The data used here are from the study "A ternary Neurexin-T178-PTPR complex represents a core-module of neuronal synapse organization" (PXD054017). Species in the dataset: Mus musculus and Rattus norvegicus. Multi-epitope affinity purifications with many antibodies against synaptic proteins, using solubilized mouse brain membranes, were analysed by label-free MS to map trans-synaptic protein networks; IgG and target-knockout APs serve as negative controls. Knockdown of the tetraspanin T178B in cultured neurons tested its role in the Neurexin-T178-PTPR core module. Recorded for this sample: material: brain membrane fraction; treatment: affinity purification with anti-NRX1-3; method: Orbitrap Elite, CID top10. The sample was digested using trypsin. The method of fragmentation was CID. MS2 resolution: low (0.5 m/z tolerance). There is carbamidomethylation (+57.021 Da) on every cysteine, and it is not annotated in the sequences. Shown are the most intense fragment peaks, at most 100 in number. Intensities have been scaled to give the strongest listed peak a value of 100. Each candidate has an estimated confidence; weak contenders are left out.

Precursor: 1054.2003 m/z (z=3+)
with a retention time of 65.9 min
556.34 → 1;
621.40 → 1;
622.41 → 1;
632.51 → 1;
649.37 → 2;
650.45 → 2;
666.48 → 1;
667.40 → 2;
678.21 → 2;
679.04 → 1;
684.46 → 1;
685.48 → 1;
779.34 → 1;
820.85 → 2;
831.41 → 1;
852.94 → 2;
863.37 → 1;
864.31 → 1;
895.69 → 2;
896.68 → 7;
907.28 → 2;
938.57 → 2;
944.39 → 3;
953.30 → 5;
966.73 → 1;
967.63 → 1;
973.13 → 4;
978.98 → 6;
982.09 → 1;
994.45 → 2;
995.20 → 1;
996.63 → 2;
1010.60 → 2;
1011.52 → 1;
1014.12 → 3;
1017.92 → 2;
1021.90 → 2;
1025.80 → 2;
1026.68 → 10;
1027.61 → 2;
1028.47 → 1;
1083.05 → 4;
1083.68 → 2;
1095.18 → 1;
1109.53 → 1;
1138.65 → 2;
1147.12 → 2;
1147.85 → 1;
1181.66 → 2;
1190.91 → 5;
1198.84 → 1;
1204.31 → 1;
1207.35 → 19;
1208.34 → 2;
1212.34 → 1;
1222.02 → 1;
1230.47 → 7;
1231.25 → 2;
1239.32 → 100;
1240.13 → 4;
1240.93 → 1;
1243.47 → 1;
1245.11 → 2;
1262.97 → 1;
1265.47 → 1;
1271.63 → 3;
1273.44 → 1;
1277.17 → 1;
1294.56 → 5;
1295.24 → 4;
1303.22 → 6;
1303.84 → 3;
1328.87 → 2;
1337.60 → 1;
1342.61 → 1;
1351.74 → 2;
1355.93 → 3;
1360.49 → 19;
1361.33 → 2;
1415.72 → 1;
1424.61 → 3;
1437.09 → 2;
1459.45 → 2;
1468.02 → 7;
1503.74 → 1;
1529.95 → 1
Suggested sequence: LLSQNQPSQIFLSM[Oxidation]SDNFRPVQPLN[Deamidated]NR (tentative, 45%); LLSQNQPSQIFLSM[Oxidation]SDNFRPVQPLNN[Deamidated]R (speculative, 35%); LLSQNQPSQIFLSM[Oxidation]SDNFRPVQ[Deamidated]PLNNR (speculative, 15%)
Fragment matches (top candidate): y8 at 938.57; y15^2 at 896.68; y16^2 at 953.30; y17^2 at 1026.68; y18^2 at 1083.05; y20^2 at 1190.91; y21^2 at 1239.32; y22^2 at 1303.22; y23^2 at 1360.49; y23^3 at 907.28; y25^2 at 1468.02; y25^3 at 978.98; b6-NH3 at 667.40